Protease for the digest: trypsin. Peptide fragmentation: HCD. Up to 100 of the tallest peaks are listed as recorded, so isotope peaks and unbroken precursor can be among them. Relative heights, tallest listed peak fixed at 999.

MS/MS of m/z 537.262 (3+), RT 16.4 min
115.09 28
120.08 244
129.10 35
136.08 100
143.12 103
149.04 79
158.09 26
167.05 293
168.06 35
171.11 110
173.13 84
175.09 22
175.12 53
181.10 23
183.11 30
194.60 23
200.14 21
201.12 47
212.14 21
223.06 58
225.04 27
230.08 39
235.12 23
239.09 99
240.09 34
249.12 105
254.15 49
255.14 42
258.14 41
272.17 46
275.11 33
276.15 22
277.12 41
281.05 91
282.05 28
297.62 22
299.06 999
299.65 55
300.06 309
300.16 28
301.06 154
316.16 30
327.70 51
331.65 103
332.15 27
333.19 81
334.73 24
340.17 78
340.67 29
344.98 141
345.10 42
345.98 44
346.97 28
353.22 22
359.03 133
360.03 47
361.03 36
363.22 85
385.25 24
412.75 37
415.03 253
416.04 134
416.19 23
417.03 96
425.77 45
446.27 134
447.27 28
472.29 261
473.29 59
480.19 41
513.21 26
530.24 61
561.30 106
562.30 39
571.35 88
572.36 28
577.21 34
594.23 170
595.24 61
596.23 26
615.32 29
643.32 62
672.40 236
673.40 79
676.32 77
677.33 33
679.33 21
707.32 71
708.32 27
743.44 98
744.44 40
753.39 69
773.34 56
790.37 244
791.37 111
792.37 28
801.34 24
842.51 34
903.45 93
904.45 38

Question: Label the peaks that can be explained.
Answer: y1 +R 175.12; y3 +TG 333.19; y4 +I 446.27; y5 +D 561.30; y6 +D 676.32; y7 +N 790.37; y8 +I 903.45; b4 480.19; b5 +N 594.23; b5++ 297.62; b6 +I 707.32; y1-NH3 158.09; y3-NH3 316.16; y7-NH3 773.34; b2-CH4SO 212.14; b4-CH4SO 416.19; b5-CH4SO 530.24; b5-NH3 577.21; b6-CH4SO 643.32; y4 M+1 447.27; y5 M+1 562.30; b5 M+1 595.24; b5 M+2 596.23; y6 M+1 677.33; b6 M+1 708.32; y7 M+1 791.37; y7 M+2 792.37; y8 M+1 904.45

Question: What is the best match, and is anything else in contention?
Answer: KM(ox)GM(ox)NIINDDITGR - 99%

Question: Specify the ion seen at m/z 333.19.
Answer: The ion at m/z 333.19 is y3, corresponding to the last 3 residues (TGR), charge 1+.

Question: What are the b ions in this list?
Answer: b4, b5 and b6.

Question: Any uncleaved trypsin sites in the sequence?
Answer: 1, on the C-terminal side of K1.